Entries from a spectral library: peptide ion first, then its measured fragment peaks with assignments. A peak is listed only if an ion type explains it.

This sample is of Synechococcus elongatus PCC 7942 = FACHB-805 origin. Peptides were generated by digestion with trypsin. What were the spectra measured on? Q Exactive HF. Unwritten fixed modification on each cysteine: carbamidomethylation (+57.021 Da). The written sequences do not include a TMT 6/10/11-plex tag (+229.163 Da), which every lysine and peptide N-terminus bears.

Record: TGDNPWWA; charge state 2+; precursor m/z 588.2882
159.092  81.2% <imm(W)>
230.170  9.8% <intact tag>
256.145  6.8% <PW-CO internal>
276.134  6.3% <y2>
284.139  6.5% <PW internal>
303.223  1.7% <a1>
331.218  4.5% <b1>
388.239  3.7% <b2>
503.266  48.3% <b3>
599.299  2.1% <b4-H2O>
600.282  4.3% <b4-NH3>
617.309  100.0% <b4>
714.362  15.5% <b5>
872.447  17.0% <a6>
900.442  5.1% <b6>
ID confidence: 0.99

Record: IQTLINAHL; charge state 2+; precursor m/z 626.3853
110.072  100.0% <imm(H)>
181.108  4.2% <AH-CO internal>
209.103  7.7% <AH internal>
228.134  3.8% <IN internal>
230.170  18.0% <intact tag>
251.150  9.5% <y2-H2O>
269.161  26.7% <y2>
315.259  6.7% <a1>
340.198  2.5% <y3>
343.254  11.2% <b1>
454.241  2.2% <y4>
471.313  14.2% <b2>
544.366  3.9% <a3>
554.350  5.3% <b3-H2O>
572.361  31.0% <b3>
657.450  7.2% <a4>
667.434  5.5% <b4-H2O>
685.445  43.6% <b4>
770.534  2.7% <a5>
798.529  23.5% <b5>
884.577  3.5% <a6>
912.572  29.7% <b6>
955.615  2.3% <a7>
983.609  11.5% <b7>
ID confidence: 0.99

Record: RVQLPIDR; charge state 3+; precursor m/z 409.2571
112.087  16.0% <imm(R-NH3)>
158.093  20.3% <y1-NH3>
175.119  100.0% <y1>
230.170  72.9% <intact tag>
250.645  10.8% <y4(2+)>
307.203  18.0% <b3(2+)>
363.745  19.4% <b4(2+)>
403.231  11.5% <y3>
412.271  17.5% <b5(2+)>
468.313  22.0% <b2-NH3>
485.340  16.9% <b2>
500.283  54.4% <y4>
526.326  14.3% <b7(2+)>
596.372  23.4% <b3-NH3>
ID confidence: 0.99

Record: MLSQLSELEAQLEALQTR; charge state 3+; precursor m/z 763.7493
175.119  60.4% <y1>
199.072  23.3% <SE-H2O internal>
200.103  31.3% <AQ internal>
217.082  23.1% <SE internal>
230.170  70.8% <intact tag>
243.134  39.1% <EL internal>
276.167  20.2% <y2>
361.211  20.6% <b1>
404.225  21.7% <y3>
474.295  37.1% <b2>
517.310  23.7% <y4>
561.327  29.5% <b3>
588.347  52.8% <y5>
689.386  100.0% <b4>
717.389  63.2% <y6>
802.471  50.1% <b5>
830.473  55.2% <y7>
871.491  26.3% <b6-H2O>
889.502  27.6% <b6>
958.532  31.3% <y8>
1018.545  77.2% <b7>
1029.570  35.3% <y9>
1158.612  23.1% <y10>
ID confidence: 0.99

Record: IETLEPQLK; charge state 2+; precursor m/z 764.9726
230.170  100.0% <intact tag>
315.260  14.7% <a1>
343.254  19.8% <b1>
376.276  31.4% <y1>
472.297  15.3% <b2>
489.360  10.3% <y2>
573.345  14.2% <b3>
686.429  10.8% <b4>
714.471  40.0% <y4>
787.479  4.8% <a5>
815.471  26.1% <b5>
ID confidence: 0.99